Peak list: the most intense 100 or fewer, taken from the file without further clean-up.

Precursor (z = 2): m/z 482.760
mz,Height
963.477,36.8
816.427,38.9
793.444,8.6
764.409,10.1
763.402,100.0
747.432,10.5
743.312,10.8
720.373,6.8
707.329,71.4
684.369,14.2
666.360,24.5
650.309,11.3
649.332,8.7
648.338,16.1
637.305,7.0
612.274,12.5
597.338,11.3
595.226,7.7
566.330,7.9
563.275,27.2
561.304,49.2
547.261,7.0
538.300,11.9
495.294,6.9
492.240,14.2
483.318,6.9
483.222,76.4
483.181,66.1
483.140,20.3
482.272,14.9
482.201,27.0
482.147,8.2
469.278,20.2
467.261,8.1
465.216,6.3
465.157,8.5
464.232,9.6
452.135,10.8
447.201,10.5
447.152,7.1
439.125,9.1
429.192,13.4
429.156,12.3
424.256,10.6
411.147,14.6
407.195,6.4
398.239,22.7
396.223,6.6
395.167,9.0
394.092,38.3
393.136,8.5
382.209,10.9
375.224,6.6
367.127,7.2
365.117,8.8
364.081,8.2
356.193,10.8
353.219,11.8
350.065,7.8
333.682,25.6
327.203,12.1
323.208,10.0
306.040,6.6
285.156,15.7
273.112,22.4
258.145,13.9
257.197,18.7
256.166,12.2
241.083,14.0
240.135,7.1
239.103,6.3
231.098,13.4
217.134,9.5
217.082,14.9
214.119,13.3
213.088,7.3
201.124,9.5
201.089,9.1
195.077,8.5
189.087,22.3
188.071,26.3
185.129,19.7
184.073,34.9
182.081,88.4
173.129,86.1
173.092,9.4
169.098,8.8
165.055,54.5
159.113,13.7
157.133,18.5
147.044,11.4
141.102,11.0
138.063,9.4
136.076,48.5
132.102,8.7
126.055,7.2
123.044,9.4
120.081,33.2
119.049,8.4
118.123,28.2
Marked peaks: y1 182.081, b3 285.156, b4 356.193, b5 469.278, b6 597.338, b7 684.369, b7-H2O 666.360, imm(Y) 136.076
Match: AVNALQSVY 90%
PTMs: none
Chemical formula: C43H69N11O14
Intensity explained: 13%
Bonds covered: 6 of 8
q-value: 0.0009
Protein match: Carboxypeptidase A6 (CPA6, Q8N4T0)
Protein positions: 354-362
Species: Homo sapiens

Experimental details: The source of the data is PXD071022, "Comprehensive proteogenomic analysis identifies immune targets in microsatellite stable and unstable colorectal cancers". Source species: Homo sapiens. Experimental condition: material: primary tumor tissue (sigmoid colon); clinical group: colon adenocarcinoma; extract: HLA class I peptides (W6/32 immunoprecipitation). No protease was added before measurement. The mass spectrometer used for acquisition was Orbitrap Ascend.